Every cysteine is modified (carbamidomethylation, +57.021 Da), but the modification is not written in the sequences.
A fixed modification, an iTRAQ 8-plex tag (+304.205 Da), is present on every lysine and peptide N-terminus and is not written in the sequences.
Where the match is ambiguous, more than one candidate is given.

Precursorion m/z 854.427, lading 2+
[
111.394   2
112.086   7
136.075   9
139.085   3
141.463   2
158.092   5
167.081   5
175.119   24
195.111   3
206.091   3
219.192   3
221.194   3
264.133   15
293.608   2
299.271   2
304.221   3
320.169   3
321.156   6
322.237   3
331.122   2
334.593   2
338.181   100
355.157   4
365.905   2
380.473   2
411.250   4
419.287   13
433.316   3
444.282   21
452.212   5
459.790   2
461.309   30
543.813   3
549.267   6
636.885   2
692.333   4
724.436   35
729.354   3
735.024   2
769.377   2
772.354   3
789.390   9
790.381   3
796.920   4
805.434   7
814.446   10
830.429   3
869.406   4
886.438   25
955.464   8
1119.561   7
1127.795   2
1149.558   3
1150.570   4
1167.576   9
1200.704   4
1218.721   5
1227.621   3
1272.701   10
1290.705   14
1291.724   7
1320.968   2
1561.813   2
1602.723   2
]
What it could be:
1) RPPS[+79.9663]PPPAADYR, probability 0.99
Modified residues: phosphorylation on S4 | Molecular formula: C66[13C]7H115N21[15N]O23P | Calculated mass: 1706.8448 Da | Explained intensity: 65% | Bond coverage: 6 of 11 | Observed mass: 1706.839 Da
Peaks accounted for: y1 = 175.119, y2 = 338.181, y6 = 692.333, y7 = 789.390, y8 = 886.438, b1 = 461.309, y1-NH3 = 158.092, y2-H2O = 320.169, y2-NH3 = 321.156, y7-NH3 = 772.354, y8-NH3 = 869.406, y9-H3PO4 = 955.464, y11-H3PO4 = 1149.558, b4-H3PO4 = 724.436, b8-NH3 = 1167.576, b8-H3PO4++ = 543.813, b10-H3PO4 = 1272.701, a1 = 433.316, precursor-H3PO4++ = 805.434, internal-PP = 195.111, internal-PAAD = 355.157, internal-PPAAD = 452.212, internal-PPPAAD = 549.267, imm R-NH3 = 112.086, imm Y = 136.075, y11-H3PO4 13C = 1150.570

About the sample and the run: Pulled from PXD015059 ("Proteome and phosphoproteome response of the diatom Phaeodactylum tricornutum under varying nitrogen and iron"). Taxonomy: Phaeodactylum tricornutum. Sample conditions: material: cells. The enzyme used for digestion was trypsin. Instrument = LTQ Orbitrap Velos.